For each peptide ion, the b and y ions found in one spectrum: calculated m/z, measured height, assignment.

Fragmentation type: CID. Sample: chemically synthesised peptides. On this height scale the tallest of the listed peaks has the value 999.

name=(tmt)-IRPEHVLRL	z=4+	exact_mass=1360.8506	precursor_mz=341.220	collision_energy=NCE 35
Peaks
	431.758:999 b5++
	432.259:669 y7++
	401.287:539 y3
	288.203:420 y2
	363.229:290 b4++
	250.681:250 y4++
	500.355:150 y4
	481.293:60 b6++
	410.926:30 b8+++
	319.211:20 y5++
	321.198:20 b6+++
	213.143:10 y5+++
	298.708:10 b3++

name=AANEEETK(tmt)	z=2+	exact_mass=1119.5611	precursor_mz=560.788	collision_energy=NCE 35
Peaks
	477.323:999 y2
	376.276:939 y1
	606.366:829 y3
	735.409:569 y4
	489.751:470 y6++
	515.210:400 b5
	644.252:320 b6
	745.300:320 b7
	386.167:230 b4
	864.451:150 y5
	525.269:110 y7++
	257.124:50 b3
	368.208:20 y4++
	432.729:20 y5++
	978.494:20 y6

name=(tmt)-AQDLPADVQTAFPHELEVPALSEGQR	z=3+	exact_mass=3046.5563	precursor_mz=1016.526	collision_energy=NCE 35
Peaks
	857.448:999 y8
	1096.065:629 b18++
	1561.797:629 y14
	1486.774:599 b12
	781.402:589 y14++
	940.494:529 b7
	1046.531:500 b17++
	544.293:460 b3
	657.377:440 b4
	1252.643:440 y23++
	925.468:380 b15++
	1054.542:330 y19++
	1198.643:330 y11
	956.516:300 y9
	982.010:300 b16++
	940.979:290 y17++
	1039.562:270 b8
	1085.559:240 y10
	1327.685:190 y12
	732.876:180 y13++
	860.946:160 b14++
	1339.706:140 b11
	854.936:110 y15++
	1167.621:100 b9
	1344.690:100 b23++
	1464.744:100 y13
	1196.101:90 y22++
	576.274:80 y5
	825.467:70 b6
	1708.865:70 y15
	360.199:60 y3
	890.455:60 y16++
	1236.652:60 b21++
	1268.668:60 b10
	1437.230:60 b25++
	429.266:40 b2
	1310.156:40 y24++
	689.358:30 y6
	760.395:30 y7
	1779.902:30 y16
	543.283:20 y10++
	1005.008:20 y18++
	1112.056:20 y20++
	1180.110:20 b20++
	1373.200:20 b24++
	1880.950:20 y17
	754.430:10 b5
	1280.168:10 b22++
	1374.185:10 y25++

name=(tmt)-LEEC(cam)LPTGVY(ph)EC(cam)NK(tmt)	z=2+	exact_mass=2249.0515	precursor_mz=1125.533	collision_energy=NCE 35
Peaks
	874.454:999 b5
	1376.612:919 y9
	761.370:569 b4
	1178.511:300 y7
	1022.422:250 y5
	1072.555:230 b7
	601.339:210 b3
	1228.645:190 b9
	1279.559:190 y8
	472.297:180 b2
	376.276:130 y1
	650.349:130 y3
	1489.696:120 y10
	1760.747:100 b12
	1778.769:100 y12
	779.392:90 y4
	1129.576:80 b8
	1471.674:60 b10
	1600.717:60 b11
	343.254:50 b1
	490.319:50 y2
	971.507:50 b6
	1874.790:50 b13
	889.888:20 y12++
	1649.727:20 y11
	1907.812:20 y13
	688.810:10 y9++
	745.352:10 y10++

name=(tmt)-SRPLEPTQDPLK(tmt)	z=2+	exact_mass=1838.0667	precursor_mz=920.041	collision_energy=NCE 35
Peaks
	1253.669:999 b9
	586.413:799 y3
	812.483:130 b5
	376.276:120 y1
	1027.599:90 y7
	627.338:50 b9++
	1366.778:40 y10
	1138.642:30 b8
	1463.806:30 b11
	473.303:20 b2
	683.440:20 b4
	1156.641:20 y8
	489.360:10 y2
	701.440:10 y4

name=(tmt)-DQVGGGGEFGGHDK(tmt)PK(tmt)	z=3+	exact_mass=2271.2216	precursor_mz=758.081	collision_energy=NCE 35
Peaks
	415.797:999 y3++
	473.256:769 b2
	1442.650:559 b13
	900.457:490 b14++
	672.395:480 y8++
	850.960:340 y13++
	376.276:300 y1
	929.453:270 b8
	830.586:260 y3
	721.829:230 b13++
	572.324:200 b3
	345.197:190 b1
	964.523:190 y15++
	736.917:150 y9++
	822.449:140 y12++
	945.613:140 y4
	598.861:110 y7++
	1190.564:100 b11
	541.840:90 y5++
	570.351:80 y6++
	629.346:80 b4
	793.938:80 y11++
	1076.521:80 b9
	686.367:70 b5
	664.315:60 b12++
	1133.542:60 b10
	743.389:50 b6
	800.410:50 b7
	1327.623:50 b12
	1082.672:40 y5
	948.984:30 b15++
	1196.715:30 y7
	1343.784:20 y8
	1643.891:20 y12
	1139.694:10 y6

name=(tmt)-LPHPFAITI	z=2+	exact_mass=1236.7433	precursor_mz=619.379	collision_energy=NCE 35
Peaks
	446.766:999 b6++
	503.308:869 b7++
	577.366:420 b3
	553.832:210 b8++
	411.247:160 b5++
	661.392:150 y6
	895.504:130 y8
	343.254:90 b1
	448.255:70 y8++
	821.487:40 b5
	892.524:40 b6
	1005.608:30 b7
	233.150:20 y2
	337.713:20 b4++
	440.307:20 b2
	399.729:10 y7++
	417.271:10 y4
	564.339:10 y5

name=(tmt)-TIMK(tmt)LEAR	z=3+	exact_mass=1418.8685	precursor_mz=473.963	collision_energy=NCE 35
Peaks
	587.867:999 b6++
	246.156:360 y2
	623.386:160 b7++
	523.346:100 b5++
	466.804:80 b4++
	175.119:50 y1
	545.336:30 y7++
	444.302:20 b2
	331.218:10 b1
	488.283:10 y4
	575.342:10 b3

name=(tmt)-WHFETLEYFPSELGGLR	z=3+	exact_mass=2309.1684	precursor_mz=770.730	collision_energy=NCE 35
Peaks
	828.457:999 y8
	741.866:928 b9++
	668.332:785 b8++
	586.801:571 b7++
	829.419:428 b4
	975.526:285 y9
	1138.589:214 y10
	415.213:143 b4++
	522.279:143 b6++
	1068.536:143 b16++
	465.737:71 b5++
	488.267:71 y9++
	731.405:71 y7
	954.972:71 b13++
	1267.632:71 y11

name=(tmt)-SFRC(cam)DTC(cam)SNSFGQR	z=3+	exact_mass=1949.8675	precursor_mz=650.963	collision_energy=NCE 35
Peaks
	448.218:999 b5++
	1056.453:390 y9
	888.885:280 b13++
	620.372:200 b3
	594.299:190 y5
	796.345:180 b11++
	722.811:170 b10++
	622.273:150 b8++
	795.374:120 y7
	824.856:100 b12++
	679.295:90 b9++
	507.267:80 y4
	955.405:80 y8
	310.690:70 b3++
	578.758:70 b7++
	390.705:50 b4++
	464.271:50 b2
	586.243:50 y10++
	708.342:50 y6
	817.844:50 y13++
	360.199:40 y3
	498.742:40 b6++
	780.402:40 b4
	317.202:20 b1
	478.206:20 y8++
	528.730:20 y9++
	666.259:20 y11++
	744.309:20 y12++
	895.429:20 b5
	1156.508:10 b7
	1171.480:10 y10